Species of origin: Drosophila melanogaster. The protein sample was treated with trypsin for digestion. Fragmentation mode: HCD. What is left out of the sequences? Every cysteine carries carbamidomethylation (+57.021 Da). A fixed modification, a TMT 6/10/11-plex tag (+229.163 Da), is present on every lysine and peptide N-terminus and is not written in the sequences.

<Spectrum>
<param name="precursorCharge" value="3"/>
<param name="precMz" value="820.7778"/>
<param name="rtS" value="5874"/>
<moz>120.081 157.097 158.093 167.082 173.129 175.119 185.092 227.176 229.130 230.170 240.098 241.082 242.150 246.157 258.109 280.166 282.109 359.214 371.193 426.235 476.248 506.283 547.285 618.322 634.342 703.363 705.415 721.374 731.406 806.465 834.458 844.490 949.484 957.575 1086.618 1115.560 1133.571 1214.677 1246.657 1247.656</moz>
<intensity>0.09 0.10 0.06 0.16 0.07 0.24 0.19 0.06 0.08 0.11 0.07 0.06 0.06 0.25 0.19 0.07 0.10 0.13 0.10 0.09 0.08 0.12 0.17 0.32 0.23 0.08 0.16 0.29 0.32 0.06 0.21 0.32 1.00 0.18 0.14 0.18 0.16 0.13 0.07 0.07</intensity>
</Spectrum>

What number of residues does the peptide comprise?
Residue count: 20.

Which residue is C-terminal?
Arginine, i.e. R.

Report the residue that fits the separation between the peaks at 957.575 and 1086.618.
The distance between the peaks is 129.043, which fits the residue mass of glutamate (E), 129.043.

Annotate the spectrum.
ion	m/z
imm F	120.081
internal-PS-CO	157.097
y1-NH3	158.093
internal-PS-H2O	167.082
y1	175.119
internal-PS	185.092
internal-II	227.176
y2-NH3	229.130
tag ion	230.170
internal-QE-H2O	240.098
internal-IQ	242.150
y2	246.157
internal-QE	258.109
b1	359.214
internal-IQE	371.193
internal-PSIQ	426.235
y4	476.248
b2	506.283
y5	547.285
y6	618.322
b3	634.342
b4-H2O	703.363
b4	721.374
y7	731.406
a5	806.465
b5	834.458
y8	844.490
b6	949.484
y9	957.575
y10	1086.618
b8-H2O	1115.560
b8	1133.571
y11	1214.677
b9	1246.657
b9 M+1	1247.656

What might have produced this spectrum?
EFQSLDPSIQEIILAATEAR (prob. 99%)

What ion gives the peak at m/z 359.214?
mz=359.214; ion=b1; description=the first residue (E), charge 1+

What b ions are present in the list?
b1, b2, b3, b4, b5, b6, b8 and b9.